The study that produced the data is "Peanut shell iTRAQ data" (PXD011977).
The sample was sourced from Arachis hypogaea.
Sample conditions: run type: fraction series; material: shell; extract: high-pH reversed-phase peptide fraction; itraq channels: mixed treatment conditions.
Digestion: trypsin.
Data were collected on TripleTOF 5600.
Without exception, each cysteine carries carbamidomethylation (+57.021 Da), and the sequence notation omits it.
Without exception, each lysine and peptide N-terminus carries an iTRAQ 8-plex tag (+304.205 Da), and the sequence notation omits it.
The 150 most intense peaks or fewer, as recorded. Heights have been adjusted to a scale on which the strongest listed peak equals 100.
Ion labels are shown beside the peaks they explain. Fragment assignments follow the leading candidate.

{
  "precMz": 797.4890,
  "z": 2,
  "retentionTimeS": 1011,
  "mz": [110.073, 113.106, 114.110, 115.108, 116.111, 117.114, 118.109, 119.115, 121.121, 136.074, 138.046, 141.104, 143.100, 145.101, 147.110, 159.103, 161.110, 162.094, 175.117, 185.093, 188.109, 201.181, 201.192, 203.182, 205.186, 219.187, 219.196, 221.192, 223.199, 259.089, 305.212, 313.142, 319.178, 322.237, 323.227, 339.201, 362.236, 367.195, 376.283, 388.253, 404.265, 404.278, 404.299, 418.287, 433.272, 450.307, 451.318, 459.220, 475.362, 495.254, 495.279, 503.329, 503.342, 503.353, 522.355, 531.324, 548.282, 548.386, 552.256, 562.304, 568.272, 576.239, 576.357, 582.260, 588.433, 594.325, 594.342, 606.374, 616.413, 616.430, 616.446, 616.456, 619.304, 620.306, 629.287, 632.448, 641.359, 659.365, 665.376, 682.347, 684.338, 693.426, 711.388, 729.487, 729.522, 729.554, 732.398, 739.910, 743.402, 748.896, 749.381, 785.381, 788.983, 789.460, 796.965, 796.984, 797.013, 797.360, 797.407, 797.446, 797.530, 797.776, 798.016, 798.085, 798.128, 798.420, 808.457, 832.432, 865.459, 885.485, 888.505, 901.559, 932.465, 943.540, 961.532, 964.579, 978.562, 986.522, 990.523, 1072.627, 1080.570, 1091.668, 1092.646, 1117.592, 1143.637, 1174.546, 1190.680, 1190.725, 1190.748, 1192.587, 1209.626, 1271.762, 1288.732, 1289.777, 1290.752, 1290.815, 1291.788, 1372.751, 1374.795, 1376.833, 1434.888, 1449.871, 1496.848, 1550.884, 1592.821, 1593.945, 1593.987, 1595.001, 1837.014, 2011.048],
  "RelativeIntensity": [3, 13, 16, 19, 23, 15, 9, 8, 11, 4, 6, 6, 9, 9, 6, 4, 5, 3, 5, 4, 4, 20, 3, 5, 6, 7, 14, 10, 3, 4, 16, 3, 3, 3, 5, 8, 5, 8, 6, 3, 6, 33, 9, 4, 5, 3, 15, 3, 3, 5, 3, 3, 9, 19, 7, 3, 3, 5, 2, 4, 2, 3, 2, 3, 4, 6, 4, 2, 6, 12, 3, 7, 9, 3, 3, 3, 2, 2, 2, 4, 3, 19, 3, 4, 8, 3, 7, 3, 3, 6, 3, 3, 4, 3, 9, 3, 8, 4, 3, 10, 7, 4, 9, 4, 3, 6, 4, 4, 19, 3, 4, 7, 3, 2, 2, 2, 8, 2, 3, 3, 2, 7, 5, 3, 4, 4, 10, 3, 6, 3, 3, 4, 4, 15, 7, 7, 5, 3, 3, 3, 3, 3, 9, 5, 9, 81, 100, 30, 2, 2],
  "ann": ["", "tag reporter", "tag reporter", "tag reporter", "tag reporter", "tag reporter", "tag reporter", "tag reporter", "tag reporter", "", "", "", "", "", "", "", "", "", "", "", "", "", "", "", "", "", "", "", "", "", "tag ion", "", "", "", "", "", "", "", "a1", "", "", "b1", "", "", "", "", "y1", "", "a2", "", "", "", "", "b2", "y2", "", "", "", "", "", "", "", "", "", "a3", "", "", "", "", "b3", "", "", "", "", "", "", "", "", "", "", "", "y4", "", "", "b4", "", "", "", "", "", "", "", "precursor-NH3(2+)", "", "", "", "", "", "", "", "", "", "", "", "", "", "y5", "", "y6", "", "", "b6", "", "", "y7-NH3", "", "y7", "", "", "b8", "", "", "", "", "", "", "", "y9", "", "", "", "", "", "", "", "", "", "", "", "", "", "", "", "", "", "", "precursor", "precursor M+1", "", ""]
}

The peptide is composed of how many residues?
It contains 10 residues.

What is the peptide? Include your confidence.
{"VVILGDGNAK": 0.99}

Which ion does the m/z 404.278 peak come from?
m/z 404.278 represents b1, namely the first residue (V), charge 1+.

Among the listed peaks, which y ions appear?
y1, y2, y4, y5, y6, y7 and y9.

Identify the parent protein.
NmrA-like domain-containing protein (Ahy_A07g035517, A0A445CEB3), residues 177 to 186; number of other genes with the same peptide: 1.

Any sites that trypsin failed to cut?
None were missed.